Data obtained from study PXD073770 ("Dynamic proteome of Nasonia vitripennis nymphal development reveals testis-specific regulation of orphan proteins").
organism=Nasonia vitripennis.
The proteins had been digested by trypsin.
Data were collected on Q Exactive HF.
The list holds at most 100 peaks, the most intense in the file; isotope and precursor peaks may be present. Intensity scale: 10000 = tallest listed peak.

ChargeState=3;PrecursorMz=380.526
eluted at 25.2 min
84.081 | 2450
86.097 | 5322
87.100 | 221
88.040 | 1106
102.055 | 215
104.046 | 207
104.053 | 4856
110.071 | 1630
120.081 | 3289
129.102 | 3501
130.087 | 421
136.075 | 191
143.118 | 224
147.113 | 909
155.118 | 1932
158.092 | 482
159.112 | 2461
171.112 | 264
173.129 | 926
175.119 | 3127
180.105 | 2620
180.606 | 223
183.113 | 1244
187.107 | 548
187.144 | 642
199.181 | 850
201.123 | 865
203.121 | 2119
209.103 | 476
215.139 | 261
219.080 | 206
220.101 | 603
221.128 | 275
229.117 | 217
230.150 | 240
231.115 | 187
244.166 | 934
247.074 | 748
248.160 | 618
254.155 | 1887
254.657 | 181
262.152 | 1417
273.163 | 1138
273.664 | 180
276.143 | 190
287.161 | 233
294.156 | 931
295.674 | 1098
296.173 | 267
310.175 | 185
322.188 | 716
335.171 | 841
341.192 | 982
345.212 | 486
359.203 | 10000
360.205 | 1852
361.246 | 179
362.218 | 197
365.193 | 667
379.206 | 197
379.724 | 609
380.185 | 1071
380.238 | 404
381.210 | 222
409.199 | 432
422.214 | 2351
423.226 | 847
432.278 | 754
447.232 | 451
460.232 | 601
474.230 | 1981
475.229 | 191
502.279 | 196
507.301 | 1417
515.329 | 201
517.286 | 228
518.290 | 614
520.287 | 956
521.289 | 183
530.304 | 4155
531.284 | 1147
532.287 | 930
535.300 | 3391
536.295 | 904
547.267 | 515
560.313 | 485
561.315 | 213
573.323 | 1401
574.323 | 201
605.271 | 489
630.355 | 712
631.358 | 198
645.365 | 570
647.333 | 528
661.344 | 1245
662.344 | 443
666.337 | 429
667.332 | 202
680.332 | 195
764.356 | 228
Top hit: GVHAGIMDPSR
Estimated confidence: 0.99
Molecular formula: C47H78N16O15S | Calculated mass: 1138.5553 Da | Intensity explained: 50% | Precursor neutral mass: 1138.556 Da
Assignments: 359.203 -> y3; 86.097 -> imm L/I; 104.053 -> imm M; 129.102 -> a2; 535.300 -> b6; 175.119 -> y1; 180.105 -> y3++; 422.214 -> b5; 474.230 -> y4; 360.205 -> y3 isotope; 110.071 -> imm H; 262.152 -> y2; 507.301 -> a6; 88.040 -> imm D; 341.192 -> y3-H2O; 294.156 -> b3; 247.074 -> MD internal; 365.193 -> b4; 605.271 -> y5; 158.092 -> y1-NH3; 209.103 -> HA internal; 666.337 -> b7; 171.112 -> GI internal; 517.286 -> b6-H2O; 143.118 -> GI-CO internal; 180.606 -> y3++ isotope; 87.100 -> imm L/I isotope; 219.080 -> MD-CO internal; 379.206 -> HAGI internal; 475.229 -> y4 isotope; 276.143 -> b3-H2O